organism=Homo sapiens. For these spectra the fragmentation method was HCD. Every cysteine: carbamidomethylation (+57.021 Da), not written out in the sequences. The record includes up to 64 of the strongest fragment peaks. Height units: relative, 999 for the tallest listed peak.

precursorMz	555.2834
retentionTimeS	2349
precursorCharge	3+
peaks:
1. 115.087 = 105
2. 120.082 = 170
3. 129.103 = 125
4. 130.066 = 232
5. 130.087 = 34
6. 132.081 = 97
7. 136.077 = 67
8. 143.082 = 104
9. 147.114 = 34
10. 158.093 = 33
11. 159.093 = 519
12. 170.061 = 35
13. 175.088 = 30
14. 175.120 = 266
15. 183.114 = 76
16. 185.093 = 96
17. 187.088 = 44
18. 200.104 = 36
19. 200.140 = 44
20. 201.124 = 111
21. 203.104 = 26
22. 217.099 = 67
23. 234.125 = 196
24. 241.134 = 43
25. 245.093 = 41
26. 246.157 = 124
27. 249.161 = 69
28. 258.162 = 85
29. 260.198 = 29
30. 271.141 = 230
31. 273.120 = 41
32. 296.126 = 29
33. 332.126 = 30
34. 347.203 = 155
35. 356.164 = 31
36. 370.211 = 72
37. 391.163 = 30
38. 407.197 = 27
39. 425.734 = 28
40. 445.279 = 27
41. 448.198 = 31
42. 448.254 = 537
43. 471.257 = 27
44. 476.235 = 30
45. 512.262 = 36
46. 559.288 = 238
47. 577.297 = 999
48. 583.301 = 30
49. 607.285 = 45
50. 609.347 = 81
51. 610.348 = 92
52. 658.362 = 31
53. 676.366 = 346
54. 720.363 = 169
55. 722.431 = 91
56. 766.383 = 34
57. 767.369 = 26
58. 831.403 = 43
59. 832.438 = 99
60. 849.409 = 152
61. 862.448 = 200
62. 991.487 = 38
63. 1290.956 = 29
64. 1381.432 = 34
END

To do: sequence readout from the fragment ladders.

At charge 3+, a precursor m/z of 555.2834 gives a neutral mass of 1662.828 Da.

y ions read from the C-terminal end; the starting point is water plus a proton (19.018):
y1 175.120: +156.102 = R
y2 246.157: +71.037 = A
y3 347.203: +101.046 = T
y4 448.254: +101.051 = T
y5 577.297: +129.043 = E
y6 676.366: +99.069 = V
y7 862.448: +186.082 = W
y8 991.487: +129.039 = E
From the last y ion to the intact peptide (MH+): 672.35 = a gap (residues unknown)

From a start of one proton (1.007), the b ions read from the N-terminal end:
b2 143.082: +142.075 = perhaps A + A
b3 271.141: +128.059 = Q
b4 370.211: +99.070 = V
b5 471.257: +101.046 = T

Joining the ladders at b 471.257 and y 991.487: 202.10 = perhaps T + T

What the steps support is <142.075>QVT<202.10>EWVETTAR; they leave the rest open.

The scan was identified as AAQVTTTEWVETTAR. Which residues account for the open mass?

Gap 142.075 -> AA (142.074)
Gap 202.10 -> TT (202.095)
Its calculated mass is 1662.821 Da, and the precursor gives 1662.828.

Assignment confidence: 0.99
Peak annotations:
* 577.297 = y5
* 448.254 = y4
* 159.093 = imm(W)
* 676.366 = y6
* 175.120 = y1
* 559.288 = y5-H2O
* 271.141 = b3
* 862.448 = y7
* 347.203 = y3
* 246.157 = y2
* 201.124 = int VT
* 115.087 = a2
* 143.082 = b2
* 185.093 = int TT-H2O
* 183.114 = int VT-H2O
* 370.211 = b4
* 991.487 = y8
* 200.104 = int AQ
* 158.093 = y1-NH3
* 471.257 = b5
* 203.104 = int TT